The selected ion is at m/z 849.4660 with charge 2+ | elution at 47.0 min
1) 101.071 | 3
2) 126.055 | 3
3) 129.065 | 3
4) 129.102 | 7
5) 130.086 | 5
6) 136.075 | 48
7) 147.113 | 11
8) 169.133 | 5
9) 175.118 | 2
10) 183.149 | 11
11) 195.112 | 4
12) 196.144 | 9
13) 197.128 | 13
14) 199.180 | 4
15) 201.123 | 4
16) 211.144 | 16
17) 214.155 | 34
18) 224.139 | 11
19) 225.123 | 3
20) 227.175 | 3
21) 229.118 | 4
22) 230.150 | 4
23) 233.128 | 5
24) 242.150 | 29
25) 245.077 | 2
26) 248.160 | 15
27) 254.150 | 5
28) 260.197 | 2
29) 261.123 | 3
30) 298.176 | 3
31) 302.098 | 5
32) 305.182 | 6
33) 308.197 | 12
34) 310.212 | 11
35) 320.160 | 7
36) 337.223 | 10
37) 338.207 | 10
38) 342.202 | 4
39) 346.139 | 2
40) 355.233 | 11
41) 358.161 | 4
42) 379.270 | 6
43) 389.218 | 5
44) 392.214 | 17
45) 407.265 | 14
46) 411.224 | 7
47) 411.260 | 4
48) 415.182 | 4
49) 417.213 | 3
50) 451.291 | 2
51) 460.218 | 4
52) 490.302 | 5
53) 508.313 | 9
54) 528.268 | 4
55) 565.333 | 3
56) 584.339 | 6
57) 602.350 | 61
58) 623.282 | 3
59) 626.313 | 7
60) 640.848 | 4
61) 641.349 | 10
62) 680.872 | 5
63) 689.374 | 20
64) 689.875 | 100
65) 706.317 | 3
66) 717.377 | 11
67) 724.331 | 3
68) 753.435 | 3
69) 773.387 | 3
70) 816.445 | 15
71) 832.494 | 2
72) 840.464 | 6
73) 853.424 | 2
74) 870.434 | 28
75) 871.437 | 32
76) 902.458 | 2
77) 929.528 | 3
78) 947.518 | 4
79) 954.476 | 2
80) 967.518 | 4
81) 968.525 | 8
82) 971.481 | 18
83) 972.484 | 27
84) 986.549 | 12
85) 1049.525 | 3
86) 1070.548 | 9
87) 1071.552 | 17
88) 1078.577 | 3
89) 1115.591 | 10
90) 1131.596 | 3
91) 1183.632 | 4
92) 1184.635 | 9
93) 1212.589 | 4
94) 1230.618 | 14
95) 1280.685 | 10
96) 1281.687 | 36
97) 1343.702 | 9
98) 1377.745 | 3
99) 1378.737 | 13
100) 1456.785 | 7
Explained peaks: 147.113 = y1+, 248.160 = y2+, 305.182 = y3+, 392.214 = y4+, 602.350 = y6+, 717.377 = y7+, 816.445 = y8+, 929.528 = y9+, 986.549 = y10+, 1115.591 = y11+, 1230.618 = y12+, 1343.702 = y13+, 1456.785 = y14+, 242.150 = b2+, 355.233 = b3+, 129.102 = y1-H2O+, 130.086 = y1-NH3+, 230.150 = y2-H2O+, 584.339 = y6-H2O+, 224.139 = b2-H2O+, 225.123 = b2-NH3+, 337.223 = b3-H2O+, 338.207 = b3-NH3+, 451.291 = b4-NH3+, 565.333 = b5-H2O+, 1078.577 = b10-H2O+, 101.071 = a1+, 214.155 = a2+, 840.464 = precursor-H2O++, 298.176 = internal-PIS, 302.098 = internal-DEG, 342.202 = internal-ILD, 358.161 = internal-LDE, 415.182 = internal-LDEG
Top hit: QIILDEGIVDPISGTK
How sure: 0.99
Modified residues: none
Likely also present: VGYPPLVTPFSQYTK, charge 2, m/z 848.95; its peaks: 320.160 = b3+, 411.224 = y3+, 417.213 = b4+, 626.313 = y5+, 773.387 = y6+, 870.434 = y7+, 971.481 = y8+, 1070.548 = y9+, 1183.632 = y10+, 1280.685 = y11+, 1377.745 = y12+

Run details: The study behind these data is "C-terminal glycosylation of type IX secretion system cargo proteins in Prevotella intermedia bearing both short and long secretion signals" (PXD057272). Derived from Prevotella intermedia ATCC 25611 = DSM 20706. Sample details: strain: ATCC 25611; medium: brain-heart infusion and tryptic soy broth with hemin, vitamin K and cysteine; time: 24 h growth. Enzymatic digestion was performed using trypsin. MS used: Orbitrap Fusion Lumos.